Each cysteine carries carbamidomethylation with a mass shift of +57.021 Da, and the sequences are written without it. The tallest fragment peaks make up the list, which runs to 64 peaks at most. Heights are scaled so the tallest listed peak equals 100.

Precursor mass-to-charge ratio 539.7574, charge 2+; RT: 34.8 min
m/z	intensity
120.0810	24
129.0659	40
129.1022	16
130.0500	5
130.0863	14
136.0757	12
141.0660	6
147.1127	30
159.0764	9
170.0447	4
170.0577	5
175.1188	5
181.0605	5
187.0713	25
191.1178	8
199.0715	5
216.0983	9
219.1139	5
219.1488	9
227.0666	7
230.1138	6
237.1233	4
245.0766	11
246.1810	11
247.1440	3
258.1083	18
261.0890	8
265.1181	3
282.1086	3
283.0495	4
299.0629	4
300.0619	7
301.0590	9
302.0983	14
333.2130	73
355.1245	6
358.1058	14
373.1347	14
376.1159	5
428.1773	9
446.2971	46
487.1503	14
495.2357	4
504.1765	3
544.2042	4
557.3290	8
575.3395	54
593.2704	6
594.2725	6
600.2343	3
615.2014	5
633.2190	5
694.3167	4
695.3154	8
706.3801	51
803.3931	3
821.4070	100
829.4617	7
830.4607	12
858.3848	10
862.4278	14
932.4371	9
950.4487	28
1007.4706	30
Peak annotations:
147.1127 y1
246.1810 y2
333.2130 y3
446.2971 y4
575.3395 y5
706.3801 y6
821.4070 y7
950.4487 y8
1007.4706 y9
129.0659 b2
258.1083 b3
373.1347 b4
504.1765 b5
633.2190 b6
129.1022 y1-H2O
130.0863 y1-NH3
557.3290 y5-H2O
803.3931 y7-H2O
932.4371 y8-H2O
495.2357 y9-H2O++
355.1245 b4-H2O
615.2014 b6-H2O
230.1138 a3
159.0764 internal GE-CO
187.0713 internal GE
227.0666 internal ED-H2O
245.0766 internal ED
261.0890 internal ME
302.0983 internal GED
358.1058 internal EDM-H2O
376.1159 internal EDM
Matches:
- AGEDMEISVK (99%)
Formula: C44H75N11O18S
Monoisotopic mass: 1077.5012 Da
Error: -0.9 ppm
Cleavages seen: 9 of 9
Protein's organism: Homo sapiens
Measured neutral mass: 1077.500 Da
Residues the ladder does not order: none

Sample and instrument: Species sampled: Homo sapiens. The fragmentation method was HCD.